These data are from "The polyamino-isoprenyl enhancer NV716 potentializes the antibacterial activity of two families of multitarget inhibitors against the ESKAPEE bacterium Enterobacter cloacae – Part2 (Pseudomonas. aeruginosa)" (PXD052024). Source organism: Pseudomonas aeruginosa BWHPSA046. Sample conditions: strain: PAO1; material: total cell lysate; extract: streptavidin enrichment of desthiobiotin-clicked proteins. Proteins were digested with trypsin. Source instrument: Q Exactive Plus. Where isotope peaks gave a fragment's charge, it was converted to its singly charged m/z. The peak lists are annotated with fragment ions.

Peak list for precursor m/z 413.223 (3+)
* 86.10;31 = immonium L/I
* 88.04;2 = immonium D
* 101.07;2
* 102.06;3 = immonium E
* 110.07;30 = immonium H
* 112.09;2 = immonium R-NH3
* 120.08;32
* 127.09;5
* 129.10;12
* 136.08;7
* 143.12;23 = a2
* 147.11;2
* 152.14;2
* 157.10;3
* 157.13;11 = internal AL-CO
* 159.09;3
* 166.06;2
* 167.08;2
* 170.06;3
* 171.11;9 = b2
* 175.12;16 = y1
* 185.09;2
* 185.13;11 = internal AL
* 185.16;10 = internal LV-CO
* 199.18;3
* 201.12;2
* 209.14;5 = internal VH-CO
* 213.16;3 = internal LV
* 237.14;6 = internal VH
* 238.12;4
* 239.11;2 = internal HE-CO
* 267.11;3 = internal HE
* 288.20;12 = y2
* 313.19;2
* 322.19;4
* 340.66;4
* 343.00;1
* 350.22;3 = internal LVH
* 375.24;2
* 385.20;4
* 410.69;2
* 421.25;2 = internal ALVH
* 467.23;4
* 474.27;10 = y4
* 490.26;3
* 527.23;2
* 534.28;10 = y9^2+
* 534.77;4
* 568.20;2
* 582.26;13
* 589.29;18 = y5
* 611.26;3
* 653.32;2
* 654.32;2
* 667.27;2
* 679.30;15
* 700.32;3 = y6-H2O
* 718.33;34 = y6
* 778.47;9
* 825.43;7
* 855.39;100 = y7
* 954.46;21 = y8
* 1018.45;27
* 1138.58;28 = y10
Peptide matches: {"VALVHEDGELR": "99%"}
Modified residues: none; Calculated monoisotopic mass: 1236.6463 Da; Share of listed intensity explained: 67%; Backbone bonds with an ion: 9 of 10; Taxon: Pseudomonas aeruginosa; Residues whose order the peaks leave open: G8-E9